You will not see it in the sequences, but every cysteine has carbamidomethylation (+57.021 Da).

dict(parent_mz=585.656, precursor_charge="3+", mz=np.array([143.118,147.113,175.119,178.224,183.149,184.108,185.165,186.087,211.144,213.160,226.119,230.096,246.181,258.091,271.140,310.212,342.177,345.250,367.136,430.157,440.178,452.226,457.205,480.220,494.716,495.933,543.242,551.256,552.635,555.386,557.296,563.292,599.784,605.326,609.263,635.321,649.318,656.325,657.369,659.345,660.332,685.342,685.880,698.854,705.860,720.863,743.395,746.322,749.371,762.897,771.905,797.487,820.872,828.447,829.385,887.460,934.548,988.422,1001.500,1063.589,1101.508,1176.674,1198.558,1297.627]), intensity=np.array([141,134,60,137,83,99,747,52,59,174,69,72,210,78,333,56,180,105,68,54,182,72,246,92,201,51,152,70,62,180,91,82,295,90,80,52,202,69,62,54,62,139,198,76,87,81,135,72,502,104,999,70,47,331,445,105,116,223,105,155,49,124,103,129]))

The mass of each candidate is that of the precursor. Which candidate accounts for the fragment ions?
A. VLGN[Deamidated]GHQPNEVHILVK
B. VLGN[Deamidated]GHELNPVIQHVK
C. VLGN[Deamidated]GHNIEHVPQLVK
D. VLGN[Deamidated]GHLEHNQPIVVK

Pick D, VLGN[Deamidated]GHLEHNQPIVVK.

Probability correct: 99%
Fragment annotation: 147.113 y1; 183.149 internal PI-CO; 185.165 a2; 211.144 internal PI; 213.160 b2; 226.119 internal QP; 246.181 y2; 310.212 internal PIV; 345.250 y3; 367.136 internal GN[Deamidated]GH; 495.933 y13³⁺; 552.635 y15³⁺; 555.386 y5; 649.318 b12²⁺; 657.369 y11²⁺; 685.880 y12²⁺; 705.860 b13²⁺; 743.395 y13²⁺; 762.897 y14-H2O²⁺; 771.905 y14²⁺; 797.487 y7; 828.447 y15²⁺; 934.548 y8; 1063.589 y9; 1176.674 y10; 1297.627 b12